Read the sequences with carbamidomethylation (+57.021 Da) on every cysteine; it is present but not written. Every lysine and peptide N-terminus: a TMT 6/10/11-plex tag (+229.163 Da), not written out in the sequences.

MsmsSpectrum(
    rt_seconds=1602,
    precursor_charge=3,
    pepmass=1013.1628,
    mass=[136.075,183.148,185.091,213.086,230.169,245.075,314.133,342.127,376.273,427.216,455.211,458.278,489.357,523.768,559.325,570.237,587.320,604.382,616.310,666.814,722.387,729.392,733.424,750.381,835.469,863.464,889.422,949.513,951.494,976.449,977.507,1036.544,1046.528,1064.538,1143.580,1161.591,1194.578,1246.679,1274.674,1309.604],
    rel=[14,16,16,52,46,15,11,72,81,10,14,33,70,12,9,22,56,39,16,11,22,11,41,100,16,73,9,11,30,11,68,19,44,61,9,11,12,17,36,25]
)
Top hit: LDEYLNSPLPDEIDENSMEDIK
P(correct): 0.99
Elemental formula: C126[13C]8H211N27[15N]2O48S
Theoretical neutral mass: 3036.4891 Da
Precursor mass error: -7.4 ppm
Explained intensity: 91%
Bond coverage: 15 of 21
Peak identities: 136.08: immonium Y | 185.09: int. SP | 213.09: int. PD | 230.17: whole tag | 245.08: int. DE | 342.13: int. PDE | 376.27: y(1) | 455.21: int. LPDE | 458.28: b(2) | 489.36: y(2) | 559.33: a(3) | 570.24: int. PDEID | 587.32: b(3) | 604.38: y(3) | 722.39: a(4) | 733.42: y(4) | 750.38: b(4) | 835.47: a(5) | 863.46: b(5) | 949.51: a(6) | 951.49: y(6) | 977.51: b(6) | 1036.54: a(7) | 1046.53: b(7)-H2O | 1064.54: b(7) | 1143.58: b(8)-H2O | 1161.59: b(8) | 1194.58: y(8) | 1246.68: a(9) | 1274.67: b(9) | 1309.60: y(9)

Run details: The proteins underwent trypsin digestion. Peptides were fragmented with HCD.